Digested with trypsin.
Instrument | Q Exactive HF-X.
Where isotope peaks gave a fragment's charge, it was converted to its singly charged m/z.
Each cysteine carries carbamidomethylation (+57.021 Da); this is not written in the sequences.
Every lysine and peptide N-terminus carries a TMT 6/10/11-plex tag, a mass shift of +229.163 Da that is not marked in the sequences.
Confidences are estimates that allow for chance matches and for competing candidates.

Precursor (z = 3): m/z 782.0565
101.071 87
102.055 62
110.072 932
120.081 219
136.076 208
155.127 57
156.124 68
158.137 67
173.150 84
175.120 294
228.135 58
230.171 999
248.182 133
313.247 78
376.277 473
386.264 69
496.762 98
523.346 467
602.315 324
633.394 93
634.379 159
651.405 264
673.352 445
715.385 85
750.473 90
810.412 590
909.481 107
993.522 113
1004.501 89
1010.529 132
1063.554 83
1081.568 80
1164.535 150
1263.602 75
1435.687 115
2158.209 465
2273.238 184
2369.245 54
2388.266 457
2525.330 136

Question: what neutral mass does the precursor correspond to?
2343.148 Da [(m/z − 1.00728) × 3].

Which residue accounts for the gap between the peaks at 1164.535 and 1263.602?
With a residue mass of 99.068, valine (V) matches the gap of 99.067.

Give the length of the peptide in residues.
19 residues long.

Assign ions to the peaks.
y1 +R: 175.120
y9: 1004.501
y10 +C: 1164.535
y11 +V: 1263.602
y13 +TA: 1435.687
b3 +AWD: 602.315
b4 +A: 673.352
b5 +H: 810.412
b6 +V: 909.481
b7 +T: 1010.529
b8 +A: 1081.568
b7-H2O(2+): 496.762
b8-H2O: 1063.554
imm(Q): 101.071
imm(E): 102.055
imm(H): 110.072
intact tag: 230.171

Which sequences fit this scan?
AWDAHVTAVCSQDASELVR
Match probability: 0.99

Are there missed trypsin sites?
None present.

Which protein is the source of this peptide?
NAD(P)H oxidoreductase RTN4IP1, mitochondrial (RTN4IP1, Q8WWV3), residues 227 to 245.